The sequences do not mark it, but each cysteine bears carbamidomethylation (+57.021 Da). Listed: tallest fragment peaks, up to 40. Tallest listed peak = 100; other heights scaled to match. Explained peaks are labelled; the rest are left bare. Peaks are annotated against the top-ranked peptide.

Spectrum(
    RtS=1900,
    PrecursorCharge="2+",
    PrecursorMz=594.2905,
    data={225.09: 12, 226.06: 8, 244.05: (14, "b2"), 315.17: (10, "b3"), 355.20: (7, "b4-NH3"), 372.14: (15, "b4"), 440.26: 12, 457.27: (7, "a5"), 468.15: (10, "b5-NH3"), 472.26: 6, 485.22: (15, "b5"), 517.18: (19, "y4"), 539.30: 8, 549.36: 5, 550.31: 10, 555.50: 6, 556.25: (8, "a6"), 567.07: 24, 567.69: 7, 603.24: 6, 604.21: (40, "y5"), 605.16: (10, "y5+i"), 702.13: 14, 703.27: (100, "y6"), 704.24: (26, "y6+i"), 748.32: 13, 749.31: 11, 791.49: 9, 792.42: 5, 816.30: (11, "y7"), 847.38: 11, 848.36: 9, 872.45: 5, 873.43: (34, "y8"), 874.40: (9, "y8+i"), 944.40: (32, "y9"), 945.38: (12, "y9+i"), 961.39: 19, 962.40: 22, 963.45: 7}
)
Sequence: NEAGIVSCTAR(+10.01) (0.99)
Mods: a heavy SILAC label on R11
Theoretical neutral mass: 1186.5640 Da
Precursor mass error: +2.1 ppm
Bond coverage: 6 of 10

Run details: organism=Homo sapiens. Experimental condition: strain: RPE-1; material: cell lysate; extract: GFP nanotrap immunoprecipitation; silac channels: GFP (light), GFP-SNX3 (medium), GFP-SNX12 (heavy). Proteolysis was carried out with trypsin. Instrument: LTQ Orbitrap Velos (fragmentation by CID). The fragment scans are low resolution (about ±0.5 m/z).